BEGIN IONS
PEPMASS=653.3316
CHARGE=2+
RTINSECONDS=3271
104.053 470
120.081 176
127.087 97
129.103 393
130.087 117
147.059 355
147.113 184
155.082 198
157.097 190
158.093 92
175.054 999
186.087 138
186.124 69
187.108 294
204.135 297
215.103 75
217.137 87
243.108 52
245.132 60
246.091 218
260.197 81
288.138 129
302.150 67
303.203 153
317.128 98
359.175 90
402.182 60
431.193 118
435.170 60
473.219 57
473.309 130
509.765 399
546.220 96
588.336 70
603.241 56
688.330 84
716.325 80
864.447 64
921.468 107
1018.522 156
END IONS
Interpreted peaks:
147.113 y1 +K
204.135 y2 +G
303.203 y3 +V
473.309 y5 +GI
588.336 y6 +D
864.447 y8 +FE
921.468 y9 +G
1018.522 y10 +P
509.765 y10++
175.054 b1 +[Carbamyl]-M
288.138 b2 +I
129.103 y1-H2O
130.087 y1-NH3
186.124 y2-H2O
187.108 y2-NH3
147.059 a1
127.087 internal PG-CO
155.082 internal PG
157.097 internal VG
302.150 internal PGF
431.193 internal PGFE
546.220 internal PGFED
603.241 internal PGFEDG
104.053 imm. M
120.081 imm. F
Candidates, best first:
1) [Carbamyl]-MIPGFEDGIVGK (prob. 0.90)
Molecular formula: C58H92N14O18S; Monoisotopic mass: 1304.6435 Da; Error: +4.0 ppm; Cleavages seen: 9 of 11; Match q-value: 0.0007; Precursor neutral mass: 1304.649 Da

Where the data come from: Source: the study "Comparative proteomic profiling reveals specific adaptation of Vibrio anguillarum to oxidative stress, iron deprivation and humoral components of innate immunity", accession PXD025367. Sample species: Vibrio anguillarum. The study examines how the fish pathogen Vibrio anguillarum adapts its proteome to conditions mimicking vibriosis: growth phase, oxidative stress, iron limitation and exposure to salmon serum (complement). Cell pellets and secretomes were profiled by label-free proteomics. Digestion: trypsin. The instrument in this experiment was Q Exactive; ions were fragmented by HCD.